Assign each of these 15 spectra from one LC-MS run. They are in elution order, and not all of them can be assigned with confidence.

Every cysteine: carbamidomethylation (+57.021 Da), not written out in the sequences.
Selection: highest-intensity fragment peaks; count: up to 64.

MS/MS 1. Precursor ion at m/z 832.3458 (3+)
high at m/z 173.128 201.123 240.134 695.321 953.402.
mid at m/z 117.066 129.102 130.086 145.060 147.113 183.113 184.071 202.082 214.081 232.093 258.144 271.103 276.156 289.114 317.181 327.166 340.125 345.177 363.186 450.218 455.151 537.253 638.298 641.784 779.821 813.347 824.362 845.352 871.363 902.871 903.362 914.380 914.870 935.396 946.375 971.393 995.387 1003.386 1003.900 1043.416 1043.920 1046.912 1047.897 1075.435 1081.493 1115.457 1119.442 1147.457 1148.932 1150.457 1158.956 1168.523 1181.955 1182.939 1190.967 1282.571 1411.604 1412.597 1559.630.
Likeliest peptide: ISGSGSNSDMM[+15.9949]ENSKEEGTSSSEK selected as M+1, 0.70 / ISGSGSNSDM[+15.9949]MENSKEEGTSSSEK selected as M+1, 0.30
The fragments leave the site open.
Species: Homo sapiens
Ions assigned (best match): internal SG-CO (117.066), y1-H2O (129.102), y1-NH3 (130.086), internal SG (145.060), y1 (147.113), a2 (173.128), b2-H2O (183.113), internal SN-H2O (184.071), b2 (201.123), internal SN (202.082), internal SGS-H2O (214.081), internal SGS (232.093), b3-H2O (240.134), b3 (258.144), internal SNS-H2O (271.103), y2 (276.156), internal SNS (289.114), a4 (317.181), b4-H2O (327.166), b4 (345.177), y3 (363.186), y4 (450.218), y5 (537.253), y6 (638.298), y12^2 (641.784), y7 (695.321), y14^2 (779.821), y15-CH4SO^2 (813.347), y8 (824.362), y15^2 (845.352), y16^2 (902.871), y17-CH4SO^2 (914.380), y9-H2O (935.396), y17^2 (946.375), y9 (953.402), y18-CH4SO^2 (971.393), y18^2 (1003.386), y19^2 (1046.912), y20^2 (1075.435), y10 (1081.493), y22-CH4SO^2 (1115.457), y22^2 (1147.457), y11 (1168.523), y23-H2O^2 (1181.955), y23^2 (1190.967), y12 (1282.571), y13 (1411.604), y13+i (1412.597)

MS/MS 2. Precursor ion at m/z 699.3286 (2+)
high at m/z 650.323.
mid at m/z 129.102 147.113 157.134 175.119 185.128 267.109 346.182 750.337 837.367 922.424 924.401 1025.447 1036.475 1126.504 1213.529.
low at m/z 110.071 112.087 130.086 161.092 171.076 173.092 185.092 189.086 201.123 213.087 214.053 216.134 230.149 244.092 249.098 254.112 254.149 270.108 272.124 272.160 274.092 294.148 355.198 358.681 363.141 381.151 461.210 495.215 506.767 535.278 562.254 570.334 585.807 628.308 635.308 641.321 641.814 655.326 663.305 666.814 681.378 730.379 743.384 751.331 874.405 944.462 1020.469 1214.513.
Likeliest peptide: ALSTTSSSTTN[+0.9840]GNR, 0.98
Share of listed intensity explained: 37%; Backbone bonds with an ion: 11 of 13; Species: Homo sapiens
Ions assigned: immonium R-NH3 (112.087), a2 (157.134), y1 (175.119), b2 (185.128), b3-H2O (254.149), b3 (272.160), y3 (346.182), b4-H2O (355.198), y4 (461.210), y5 (562.254), y6 (663.305), y7 (750.337), y8 (837.367), y9 (924.401), y10 (1025.447), y11 (1126.504), y12 (1213.529)

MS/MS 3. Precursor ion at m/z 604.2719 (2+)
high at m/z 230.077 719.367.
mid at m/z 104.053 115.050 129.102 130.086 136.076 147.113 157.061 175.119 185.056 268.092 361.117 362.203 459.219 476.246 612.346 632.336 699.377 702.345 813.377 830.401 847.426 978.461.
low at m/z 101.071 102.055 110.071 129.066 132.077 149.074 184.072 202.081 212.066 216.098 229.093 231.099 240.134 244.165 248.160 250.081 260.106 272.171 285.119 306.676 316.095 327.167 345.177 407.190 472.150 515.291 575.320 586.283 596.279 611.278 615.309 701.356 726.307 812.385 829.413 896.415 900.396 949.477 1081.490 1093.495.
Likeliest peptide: NN[+0.9840]MQSGVNNTK, 0.75 / N[+0.9840]NMQSGVNNTK, 0.20
The fragments leave the site open.
Species: Homo sapiens
Ions assigned (best match): immonium Q (101.071), immonium M (104.053), y1-H2O (129.102), y1-NH3 (130.086), y1 (147.113), a2 (202.081), b2-H2O (212.066), internal QS (216.098), internal NN (229.093), b2 (230.077), y2 (248.160), internal MQ (260.106), y3-NH3 (345.177), b3 (361.117), y3 (362.203), y4-NH3 (459.219), b4-NH3 (472.150), y4 (476.246), y5 (575.320), y6-NH3 (615.309), y6 (632.336), y7-H2O (701.356), y7-NH3 (702.345), y7 (719.367), y8-H2O (829.413), y8-NH3 (830.401), y8 (847.426), y9 (978.461), y10 (1093.495)

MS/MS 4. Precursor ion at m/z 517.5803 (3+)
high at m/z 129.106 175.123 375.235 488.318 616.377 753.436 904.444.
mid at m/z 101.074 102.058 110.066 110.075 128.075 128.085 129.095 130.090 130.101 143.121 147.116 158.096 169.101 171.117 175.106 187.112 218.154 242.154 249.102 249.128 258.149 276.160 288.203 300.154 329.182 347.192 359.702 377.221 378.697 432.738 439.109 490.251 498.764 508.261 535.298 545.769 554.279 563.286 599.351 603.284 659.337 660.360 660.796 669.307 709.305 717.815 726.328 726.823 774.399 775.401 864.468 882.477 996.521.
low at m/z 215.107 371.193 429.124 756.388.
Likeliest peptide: VDND[-18.0106]ENEHQLSLR, 0.50 / VDNDE[-18.0106]NEHQLSLR, 0.20 / VD[-18.0106]NDENEHQLSLR, 0.15
The fragments leave the site open.
Species: Homo sapiens
Ions assigned (best match): y2 (288.203), internal QLS (329.182), y3 (375.235), y6^2 (377.221), y7-H2O^2 (432.738), y4 (488.318), y8-NH3^2 (490.251), y8^2 (498.764), y9-H2O^2 (554.279), y9^2 (563.286), y5-NH3 (599.351), y10-NH3^2 (603.284), y5 (616.377), y12-NH3^2 (717.815), y12^2 (726.328), y6 (753.436), y7-H2O (864.468), y7 (882.477), y8 (996.521)

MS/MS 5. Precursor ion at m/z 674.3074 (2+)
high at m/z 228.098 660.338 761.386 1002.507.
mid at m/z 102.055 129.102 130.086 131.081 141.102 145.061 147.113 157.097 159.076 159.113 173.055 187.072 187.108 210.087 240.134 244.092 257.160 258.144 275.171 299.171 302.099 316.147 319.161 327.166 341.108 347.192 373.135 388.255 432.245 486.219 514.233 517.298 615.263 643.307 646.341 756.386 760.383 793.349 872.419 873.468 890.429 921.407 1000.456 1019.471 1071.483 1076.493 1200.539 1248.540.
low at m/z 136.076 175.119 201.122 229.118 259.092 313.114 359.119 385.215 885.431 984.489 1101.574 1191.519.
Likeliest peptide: VGN[+0.9840]GEETPMIGDK, 0.99
Share of listed intensity explained: 41%; Backbone bonds with an ion: 10 of 12; Species: Homo sapiens
Ions assigned: immonium E (102.055), a2 (129.102), y1-NH3 (130.086), y1 (147.113), b2 (157.097), internal N[+0.9840]GE (302.099), y3 (319.161), internal GN[+0.9840]GE (359.119), y4 (432.245), internal PMIGD (514.233), y6-NH3 (643.307), y6 (660.338), y7 (761.386), y8-H2O (872.419), y8 (890.429), y9 (1019.471), y10 (1076.493), y11 (1191.519), y12 (1248.540)

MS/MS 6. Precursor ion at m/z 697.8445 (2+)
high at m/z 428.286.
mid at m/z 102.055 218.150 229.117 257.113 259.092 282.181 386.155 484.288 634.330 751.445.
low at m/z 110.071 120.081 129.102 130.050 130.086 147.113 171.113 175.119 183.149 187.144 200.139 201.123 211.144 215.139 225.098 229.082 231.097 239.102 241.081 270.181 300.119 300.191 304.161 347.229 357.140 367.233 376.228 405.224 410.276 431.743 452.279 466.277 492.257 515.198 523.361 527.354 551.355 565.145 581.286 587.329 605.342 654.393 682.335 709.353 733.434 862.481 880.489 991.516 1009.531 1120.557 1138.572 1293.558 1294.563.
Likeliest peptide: [+27.9949]-EVEEEPGIHSLK, 0.90
Share of listed intensity explained: 41%; Backbone bonds with an ion: 8 of 11; Species: Homo sapiens
Ions assigned: immonium E (102.055), immonium H (110.071), y1-H2O (129.102), a1 (130.050), y1-NH3 (130.086), y1 (147.113), a2 (229.117), b2-H2O (239.102), b2 (257.113), y3 (347.229), y7^2 (376.228), b3 (386.155), internal PGIH (405.224), y8-H2O^2 (431.743), y4-H2O (466.277), y4 (484.288), internal PGIHS (492.257), b4 (515.198), internal PGIHSL (605.342), y6 (654.393), y7-H2O (733.434), y7 (751.445), y8-H2O (862.481), y8 (880.489), y9-H2O (991.516), y9 (1009.531), y10-H2O (1120.557), y10 (1138.572)

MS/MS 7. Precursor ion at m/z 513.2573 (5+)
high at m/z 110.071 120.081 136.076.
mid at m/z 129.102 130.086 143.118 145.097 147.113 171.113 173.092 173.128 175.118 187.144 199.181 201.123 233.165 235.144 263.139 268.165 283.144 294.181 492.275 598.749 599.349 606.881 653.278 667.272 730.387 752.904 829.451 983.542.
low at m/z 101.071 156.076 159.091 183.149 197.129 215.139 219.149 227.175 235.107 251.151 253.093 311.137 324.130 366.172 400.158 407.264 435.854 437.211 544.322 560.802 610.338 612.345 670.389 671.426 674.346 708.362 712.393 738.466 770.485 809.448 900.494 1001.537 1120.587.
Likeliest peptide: FDHMQQHSGQHLITAVADHLFK selected as M+2, 0.99
Share of listed intensity explained: 40%; Backbone bonds with an ion: 11 of 21; Species: Homo sapiens
Ions assigned: immonium Q (101.071), immonium H (110.071), immonium F (120.081), y1-H2O (129.102), y1-NH3 (130.086), y1 (147.113), a2 (235.107), y2 (294.181), internal ADH (324.130), b3 (400.158), y3 (407.264), internal ADHL (437.211), y9-H2O^2 (492.275), y4 (544.322), b10^2 (598.749), b11^2 (667.272), y6 (730.387), y7 (829.451), y8 (900.494), y9 (1001.537)

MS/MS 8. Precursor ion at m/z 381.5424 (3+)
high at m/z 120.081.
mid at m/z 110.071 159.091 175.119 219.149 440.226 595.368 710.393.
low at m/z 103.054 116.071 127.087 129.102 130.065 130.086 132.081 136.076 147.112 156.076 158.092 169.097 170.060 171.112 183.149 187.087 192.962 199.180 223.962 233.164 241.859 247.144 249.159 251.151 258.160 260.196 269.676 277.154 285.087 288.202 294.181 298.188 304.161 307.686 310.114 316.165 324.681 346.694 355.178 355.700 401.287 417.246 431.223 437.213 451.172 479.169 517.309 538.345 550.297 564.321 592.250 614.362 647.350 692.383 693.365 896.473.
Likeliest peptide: SSKEDGHILR selected as M+1, 0.90
Share of listed intensity explained: 23%; Backbone bonds with an ion: 6 of 9; Species: Homo sapiens
Ions assigned: immonium H (110.071), y1-NH3 (158.092), y1 (175.119), y4^2 (269.676), y2 (288.202), y5^2 (298.188), internal DGH (310.114), y6-H2O^2 (346.694), y6^2 (355.700), y3 (401.287), y4 (538.345), y5 (595.368), y6-H2O (692.383), y6-NH3 (693.365), y6 (710.393)

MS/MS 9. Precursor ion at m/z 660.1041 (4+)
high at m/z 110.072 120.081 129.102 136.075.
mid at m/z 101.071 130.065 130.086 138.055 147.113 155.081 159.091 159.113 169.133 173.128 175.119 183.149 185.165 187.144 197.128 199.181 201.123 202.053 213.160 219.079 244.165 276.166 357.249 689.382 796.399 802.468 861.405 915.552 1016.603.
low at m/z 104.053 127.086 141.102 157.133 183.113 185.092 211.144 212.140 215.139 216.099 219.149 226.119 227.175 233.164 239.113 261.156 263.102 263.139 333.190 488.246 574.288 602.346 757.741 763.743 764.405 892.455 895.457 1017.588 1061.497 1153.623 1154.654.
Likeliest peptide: AM[+15.9949]KPVETHSLQMLHTILSTGSPLK selected as M+2, 0.75 / AM[+15.9949]KPVETHSLQ[+0.9840]MLHTILSTGSPLK selected as M+1, 0.15 / none of these, 0.10
The extra dalton could be deamidation or an isotope peak.
Species: Homo sapiens
Ions assigned (best match): immonium Q (101.071), immonium M (104.053), immonium H (110.072), y1-H2O (129.102), y1-NH3 (130.086), y1 (147.113), b2-CH4SO (155.081), b2 (219.079), y3 (357.249), b15^3 (574.288), y6 (602.346), y7 (689.382), y21^3 (763.743), y8 (802.468), y9 (915.552), y10 (1016.603)

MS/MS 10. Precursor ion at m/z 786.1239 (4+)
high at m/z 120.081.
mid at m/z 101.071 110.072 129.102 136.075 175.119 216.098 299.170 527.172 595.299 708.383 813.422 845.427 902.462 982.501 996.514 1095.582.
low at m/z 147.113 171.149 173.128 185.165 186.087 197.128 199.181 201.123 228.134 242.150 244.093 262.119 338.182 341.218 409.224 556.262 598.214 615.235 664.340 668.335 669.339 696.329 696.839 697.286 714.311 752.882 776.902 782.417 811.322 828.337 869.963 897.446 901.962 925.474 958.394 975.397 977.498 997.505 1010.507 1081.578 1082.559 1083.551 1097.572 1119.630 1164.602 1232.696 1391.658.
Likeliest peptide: QDGNEAVGGFFSQ[+0.9840]IGQLYM[+15.9949]VHHLWAYR selected as M+1, 0.50 / QDGNEAVGGFFSQIGQLYM[+15.9949]VHHLWAYR selected as M+2, 0.20 / QDGNEAVGGFFSQIGQ[+0.9840]LYM[+15.9949]VHHLWAYR selected as M+1, 0.15
The extra dalton could be deamidation or an isotope peak.
Species: Homo sapiens
Ions assigned (best match): a1 (101.071), immonium H (110.072), immonium F (120.081), immonium Y (136.075), y1 (175.119), internal GQ (186.087), a2 (216.098), internal AVG (228.134), internal QL (242.150), b2 (244.093), internal GGF (262.119), internal IGQ (299.170), y2 (338.182), y3 (409.224), b5-NH3 (527.172), y4 (595.299), b6-NH3 (598.214), b6 (615.235), y10-CH4SO^2 (664.340), y10^2 (696.329), b7-NH3 (697.286), y5 (708.383), b7 (714.311), y11^2 (752.882), b9-NH3 (811.322), b9 (828.337), y6 (845.427), y14-CH4SO^2 (869.963), y14^2 (901.962), y14^2+i (902.462), b10-NH3 (958.394), b10 (975.397), y7 (982.501), y8 (1081.578), y17^2 (1083.551), y9-CH4SO (1164.602), y10 (1391.658)

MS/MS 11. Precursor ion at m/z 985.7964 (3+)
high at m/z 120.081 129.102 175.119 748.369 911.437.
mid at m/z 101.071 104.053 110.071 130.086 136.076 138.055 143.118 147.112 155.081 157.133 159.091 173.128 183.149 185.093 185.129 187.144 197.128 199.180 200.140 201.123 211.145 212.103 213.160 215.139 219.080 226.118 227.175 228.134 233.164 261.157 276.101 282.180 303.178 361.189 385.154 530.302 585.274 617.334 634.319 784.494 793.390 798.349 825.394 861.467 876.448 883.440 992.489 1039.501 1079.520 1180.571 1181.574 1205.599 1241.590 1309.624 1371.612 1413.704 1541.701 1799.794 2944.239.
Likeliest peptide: HSAGNSMLIPSMSVTMETSMIMSNIQR selected as M+2, 0.99
Share of listed intensity explained: 39%; Backbone bonds with an ion: 13 of 26; Species: Homo sapiens
Ions assigned: immonium Q (101.071), immonium M (104.053), immonium H (110.071), y1 (175.119), y2 (303.178), y4 (530.302), y5 (617.334), y6 (748.369), b8 (798.349), y7 (861.467), a9 (883.440), b9 (911.437), y8 (992.489), y9 (1079.520), y10 (1180.571), y10+i (1181.574), y11 (1309.624), y13 (1541.701)

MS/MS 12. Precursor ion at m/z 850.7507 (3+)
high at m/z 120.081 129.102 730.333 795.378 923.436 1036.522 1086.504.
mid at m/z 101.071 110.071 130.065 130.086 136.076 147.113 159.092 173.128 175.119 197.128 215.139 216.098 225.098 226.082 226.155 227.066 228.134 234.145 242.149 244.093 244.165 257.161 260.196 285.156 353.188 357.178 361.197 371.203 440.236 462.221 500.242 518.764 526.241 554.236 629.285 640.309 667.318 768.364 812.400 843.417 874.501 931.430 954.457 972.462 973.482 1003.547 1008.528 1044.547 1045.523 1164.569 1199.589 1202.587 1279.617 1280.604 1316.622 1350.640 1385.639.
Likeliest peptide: EFASHLQQLQ[-17.0265]DALNELTEEHSK, 0.40 / none of these, 0.60
Ions assigned: immonium Q (101.071), immonium H (110.071), immonium F (120.081), y1-H2O (129.102), y1-NH3 (130.086), y1 (147.113), internal LT-H2O (197.128), internal LT (215.139), internal NE-CO (216.098), internal SH (225.098), internal NE-H2O (226.082), internal Q[-17.0265]D (227.066), internal LN (228.134), y2 (234.145), internal LQ (242.149), internal NE (244.093), internal LNE (357.178), y3 (371.203), b8-H2O^2 (462.221), y4 (500.242), b9-H2O^2 (518.764), b5-H2O (554.236), y5 (629.285), b6-H2O (667.318), y6 (730.333), b7-H2O (795.378), y7 (843.417), b8-H2O (923.436), y8-H2O (954.457), y8 (972.462), b9-H2O (1036.522), y9 (1086.504), y10 (1199.589), y12 (1385.639)

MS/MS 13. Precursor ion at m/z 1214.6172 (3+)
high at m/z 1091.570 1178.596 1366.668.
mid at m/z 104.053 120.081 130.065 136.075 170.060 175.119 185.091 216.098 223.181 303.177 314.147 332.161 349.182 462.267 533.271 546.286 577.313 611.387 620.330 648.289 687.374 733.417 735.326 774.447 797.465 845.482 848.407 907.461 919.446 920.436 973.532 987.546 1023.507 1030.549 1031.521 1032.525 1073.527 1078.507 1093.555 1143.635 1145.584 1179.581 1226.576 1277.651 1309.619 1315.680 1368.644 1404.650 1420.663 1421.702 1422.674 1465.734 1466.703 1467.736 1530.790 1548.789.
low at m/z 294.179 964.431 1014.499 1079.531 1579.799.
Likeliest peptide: LRDLLYAQGLGDITDMTNALVGMSPSSSLSALSSR selected as M+2, 0.90 / LRDLLYAQGLGDITDMTN[+0.9840]ALVGMSPSSSLSALSSR selected as M+1, 0.05
The extra dalton could be deamidation or an isotope peak.
Share of listed intensity explained: 48%; Backbone bonds with an ion: 18 of 34; Species: Homo sapiens
Ions assigned (best match): immonium M (104.053), immonium Y (136.075), y1 (175.119), internal SP (185.091), internal TN (216.098), y3-NH3 (332.161), y3 (349.182), y4 (462.267), y11^2 (546.286), b5 (611.387), y6 (620.330), y7 (733.417), b6 (774.447), b7 (845.482), b8 (973.532), b9 (1030.549), b19^2 (1031.521), b20-NH3^2 (1079.531), y11 (1091.570), b10 (1143.635), y12 (1178.596), y13 (1309.619), b12 (1315.680), y14 (1366.668), y15 (1465.734)

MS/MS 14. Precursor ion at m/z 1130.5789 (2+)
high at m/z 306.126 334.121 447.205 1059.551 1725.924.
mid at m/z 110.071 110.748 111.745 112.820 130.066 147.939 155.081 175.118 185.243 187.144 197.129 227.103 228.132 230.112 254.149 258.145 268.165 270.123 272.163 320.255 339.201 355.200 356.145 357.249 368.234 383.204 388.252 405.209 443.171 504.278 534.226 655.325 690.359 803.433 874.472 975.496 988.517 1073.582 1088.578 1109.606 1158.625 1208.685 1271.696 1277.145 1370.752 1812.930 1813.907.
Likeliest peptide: M[+15.9949]WLSPEEVLVANALWVTER selected as M+1, 0.99
Share of listed intensity explained: 56%; Backbone bonds with an ion: 14 of 18; Species: Homo sapiens
Ions assigned: y1 (175.118), internal PE (227.103), b2-CH4SO (270.123), a2 (306.126), b2 (334.121), internal PEE (356.145), b3-CH4SO (383.204), y3 (405.209), b3 (447.205), y4 (504.278), y5 (690.359), y6 (803.433), y7 (874.472), y8 (988.517), y9 (1059.551), y10 (1158.625), y11 (1271.696), y12 (1370.752), y15 (1725.924), y16 (1812.930)

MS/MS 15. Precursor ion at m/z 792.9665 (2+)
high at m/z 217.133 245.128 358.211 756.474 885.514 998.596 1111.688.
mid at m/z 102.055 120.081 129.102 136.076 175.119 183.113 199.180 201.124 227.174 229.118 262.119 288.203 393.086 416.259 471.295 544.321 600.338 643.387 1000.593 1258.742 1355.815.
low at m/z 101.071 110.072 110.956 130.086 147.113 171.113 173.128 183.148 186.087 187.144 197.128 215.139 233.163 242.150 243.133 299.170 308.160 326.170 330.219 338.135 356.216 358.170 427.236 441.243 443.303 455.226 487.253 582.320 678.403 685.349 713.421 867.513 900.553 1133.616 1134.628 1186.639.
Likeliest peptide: EVPFLLELVQQLR selected as M+1, 0.99
Share of listed intensity explained: 79%; Backbone bonds with an ion: 11 of 12; Species: Homo sapiens
Ions assigned: immonium Q (101.071), a1 (102.055), immonium F (120.081), y1 (175.119), internal VP (197.128), internal LL-CO (199.180), a2 (201.124), internal LE-CO (215.139), internal PF-CO (217.133), internal LL (227.174), b2 (229.118), internal QL (242.150), internal LE (243.133), internal PF (245.128), y2 (288.203), b3-H2O (308.160), b3 (326.170), internal LLE (356.216), internal PFL (358.211), y3 (416.259), b4-H2O (455.226), internal PFLL (471.295), y4 (544.321), internal PFLLE (600.338), y5 (643.387), y11^2 (678.403), internal PFLLEL (713.421), y6 (756.474), y7-H2O (867.513), y7 (885.514), y8 (998.596), y9 (1111.688), y10 (1258.742), y11 (1355.815)

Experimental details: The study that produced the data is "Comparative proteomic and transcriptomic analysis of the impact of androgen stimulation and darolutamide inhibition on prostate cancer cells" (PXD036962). This sample is of Homo sapiens origin. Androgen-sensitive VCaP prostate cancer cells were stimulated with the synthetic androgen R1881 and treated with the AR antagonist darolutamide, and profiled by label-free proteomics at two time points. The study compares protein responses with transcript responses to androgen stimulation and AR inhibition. The sample: strain: VCaP; material: prostate cancer cell line. The enzyme used for digestion was trypsin. Fragmentation: HCD; instrument: Q Exactive Plus.